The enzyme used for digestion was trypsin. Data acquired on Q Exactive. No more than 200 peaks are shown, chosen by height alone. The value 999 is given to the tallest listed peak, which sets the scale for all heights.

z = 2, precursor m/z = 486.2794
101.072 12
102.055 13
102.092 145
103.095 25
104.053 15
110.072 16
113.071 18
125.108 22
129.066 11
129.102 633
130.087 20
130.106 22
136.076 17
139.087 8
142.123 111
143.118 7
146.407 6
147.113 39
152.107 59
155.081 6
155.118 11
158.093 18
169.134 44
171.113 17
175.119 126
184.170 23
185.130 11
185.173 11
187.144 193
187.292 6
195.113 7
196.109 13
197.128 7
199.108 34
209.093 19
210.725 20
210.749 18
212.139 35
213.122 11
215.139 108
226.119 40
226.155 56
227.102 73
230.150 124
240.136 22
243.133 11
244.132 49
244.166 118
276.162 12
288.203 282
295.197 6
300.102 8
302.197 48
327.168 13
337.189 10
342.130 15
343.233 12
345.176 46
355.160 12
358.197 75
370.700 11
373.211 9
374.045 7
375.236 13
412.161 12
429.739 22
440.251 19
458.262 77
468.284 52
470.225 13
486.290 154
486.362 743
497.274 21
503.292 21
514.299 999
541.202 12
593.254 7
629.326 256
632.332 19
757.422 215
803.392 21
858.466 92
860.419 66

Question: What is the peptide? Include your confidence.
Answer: LTKDPELR [99%]

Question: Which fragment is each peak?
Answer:
ion	m/z
Imm-E	102.055
y1-NH3	158.093
y1	175.119
a2	187.144
b2-H2O	197.128
internal PE-CO	199.108
internal PE-H2O	209.093
internal TK-H2O	212.139
b2	215.139
internal PE	227.102
internal TK	230.150
internal EL	243.133
y2	288.203
internal TKD-H2O	327.168
internal DPE	342.130
b3	343.233
internal TKD	345.176
y6-NH3 2+	370.700
y7 2+	429.739
b4-H2O	440.251
b4	458.262
internal KDPE	470.225
y4-NH3	497.274
y4	514.299
y5	629.326
y6	757.422
y7	858.466